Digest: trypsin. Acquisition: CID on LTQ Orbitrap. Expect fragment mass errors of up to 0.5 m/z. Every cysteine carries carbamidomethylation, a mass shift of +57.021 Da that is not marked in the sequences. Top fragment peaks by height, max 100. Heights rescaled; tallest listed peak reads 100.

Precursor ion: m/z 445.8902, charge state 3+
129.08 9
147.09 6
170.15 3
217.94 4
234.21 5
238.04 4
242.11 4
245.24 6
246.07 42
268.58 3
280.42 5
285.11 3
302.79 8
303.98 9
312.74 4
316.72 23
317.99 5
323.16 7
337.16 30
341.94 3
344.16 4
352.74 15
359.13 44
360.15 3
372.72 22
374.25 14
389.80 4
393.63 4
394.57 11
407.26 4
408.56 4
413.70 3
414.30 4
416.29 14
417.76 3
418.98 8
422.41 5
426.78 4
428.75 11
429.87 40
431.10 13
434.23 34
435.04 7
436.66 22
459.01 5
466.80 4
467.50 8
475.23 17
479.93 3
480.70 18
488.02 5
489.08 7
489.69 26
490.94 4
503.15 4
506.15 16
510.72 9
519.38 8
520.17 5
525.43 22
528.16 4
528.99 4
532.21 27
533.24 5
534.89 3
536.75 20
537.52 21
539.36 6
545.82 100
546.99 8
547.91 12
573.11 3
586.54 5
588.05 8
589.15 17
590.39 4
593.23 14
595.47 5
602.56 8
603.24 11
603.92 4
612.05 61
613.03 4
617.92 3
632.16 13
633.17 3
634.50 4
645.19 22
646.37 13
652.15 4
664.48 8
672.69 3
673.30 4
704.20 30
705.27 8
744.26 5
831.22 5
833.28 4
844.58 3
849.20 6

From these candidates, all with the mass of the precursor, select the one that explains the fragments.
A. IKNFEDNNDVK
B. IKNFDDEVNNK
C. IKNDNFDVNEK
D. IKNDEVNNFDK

The answer is A.

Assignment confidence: very high
Peak labels:
  545.82 b9++
  612.05 y10++
  246.07 y2
  704.20 y6
  316.72 b5++
  536.75 b9-H2O++
  589.15 y5
  475.23 y4
  352.74 y6++
  374.25 b6++
  632.16 b5
  547.91 y9++
  129.08 y1-H2O
  705.27 y6 iso1
  147.09 y1
  242.11 b2
  503.15 b4
  833.28 y7
  633.17 b5 iso1